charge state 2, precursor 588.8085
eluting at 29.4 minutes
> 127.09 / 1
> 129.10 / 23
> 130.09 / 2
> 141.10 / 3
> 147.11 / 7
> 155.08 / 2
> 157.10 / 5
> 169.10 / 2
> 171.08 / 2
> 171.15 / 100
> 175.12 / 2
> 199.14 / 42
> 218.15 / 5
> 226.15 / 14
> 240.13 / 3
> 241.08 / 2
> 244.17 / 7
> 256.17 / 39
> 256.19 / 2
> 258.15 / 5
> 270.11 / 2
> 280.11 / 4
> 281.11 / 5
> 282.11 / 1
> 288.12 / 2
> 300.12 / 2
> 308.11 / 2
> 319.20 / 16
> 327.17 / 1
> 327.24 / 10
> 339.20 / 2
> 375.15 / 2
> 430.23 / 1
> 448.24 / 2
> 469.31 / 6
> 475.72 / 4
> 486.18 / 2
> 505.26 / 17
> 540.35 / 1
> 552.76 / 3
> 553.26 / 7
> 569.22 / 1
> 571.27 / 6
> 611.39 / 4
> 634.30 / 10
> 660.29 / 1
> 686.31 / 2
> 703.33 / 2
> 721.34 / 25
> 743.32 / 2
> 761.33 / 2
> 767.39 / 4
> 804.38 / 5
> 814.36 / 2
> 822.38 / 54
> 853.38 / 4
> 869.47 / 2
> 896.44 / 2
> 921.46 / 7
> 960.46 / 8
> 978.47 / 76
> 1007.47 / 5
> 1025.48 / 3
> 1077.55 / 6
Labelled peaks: y1 (147.11) | y2 (218.15) | y3 (319.20) | y4 (448.24) | y5 (505.26) | y6 (634.30) | y7 (721.34) | y8 (822.38) | y9 (921.46) | y10 (978.47) | y11 (1077.55) | b2 (199.14) | b3 (256.17) | y1-H2O (129.10) | y1-NH3 (130.09) | y4-H2O (430.23) | y7-H2O (703.33) | y8-H2O (804.38) | y10-H2O (960.46) | a2 (171.15) | internal VG (157.10) | internal GET-H2O (270.11) | internal GET (288.12) | internal TSEG (375.15)
Proposed sequence: VVGVTSEGETAK
Match confidence: 99%
Could also be: none found
Mods: none
Calculated mass: 1175.6034 Da
Share of listed intensity explained: 77%
Order taken from the database: none
Looks chimeric with: KEEPSPVEEEAAPKPK (3+), giving y2 (244.17) | b2 (258.15) | y4 (469.31) | y5 (540.35) | y6 (611.39) | b7 (767.39) | y8 (869.47) | b8 (896.44) | b9 (1025.48)

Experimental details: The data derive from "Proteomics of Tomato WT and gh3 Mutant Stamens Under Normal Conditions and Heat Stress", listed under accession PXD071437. The analysed material came from Solanum lycopersicum. Experimental condition: strain: Micro-Tom; material: stamens from 10 mm floral buds. The peptides result from digestion with trypsin. Acquisition instrument: Q Exactive.